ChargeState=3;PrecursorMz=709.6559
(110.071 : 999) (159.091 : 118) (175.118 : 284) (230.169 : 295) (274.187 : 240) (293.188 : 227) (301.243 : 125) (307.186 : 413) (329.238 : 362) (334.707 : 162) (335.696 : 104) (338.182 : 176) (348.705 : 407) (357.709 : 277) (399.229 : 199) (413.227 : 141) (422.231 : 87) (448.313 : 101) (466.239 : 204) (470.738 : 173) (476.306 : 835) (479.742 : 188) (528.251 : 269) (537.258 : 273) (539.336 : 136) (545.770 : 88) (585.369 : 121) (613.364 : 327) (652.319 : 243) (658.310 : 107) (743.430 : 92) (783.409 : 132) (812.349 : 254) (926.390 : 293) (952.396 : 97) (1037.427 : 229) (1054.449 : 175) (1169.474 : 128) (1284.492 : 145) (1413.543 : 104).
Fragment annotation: 175.12 [y1]; 338.18 [y2]; 466.24 [y3]; 652.32 [y4]; 812.35 [y5]; 926.39 [y6]; 1054.45 [y7]; 1169.47 [y8]; 1284.49 [y9]; 1413.54 [y10]; 329.24 [b1]; 476.31 [b2]; 613.36 [b3]; 307.19 [b3^2]; 357.71 [b4^2]; 422.23 [b5^2]; 479.74 [b6^2]; 537.26 [b7^2]; 658.31 [b9^2]; 1037.43 [y7-NH3]; 348.71 [b4-H2O^2]; 413.23 [b5-H2O^2]; 470.74 [b6-H2O^2]; 528.25 [b7-H2O^2]; 301.24 [a1]; 448.31 [a2]; 585.37 [a3]; 110.07 [immonium H]; 159.09 [immonium W]; 230.17 [cleaved tag]
Leading candidate: [+229.1629]-VFHTEDDQNC[+57.0215]WQYR
Confidence: high, 99%
Lower-ranked matches: none close
Error: -0.9 ppm | Observed mass: 2125.946 Da | Order not shown by the fragments: none

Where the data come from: The sample analysed here came from Gallus gallus. Experimental condition: strain: specific-pathogen-free chicken; material: bursa of Fabricius; fraction: 5. Enzymatic digestion was performed using trypsin. The instrument in this experiment was Q Exactive Plus; ions were fragmented by HCD.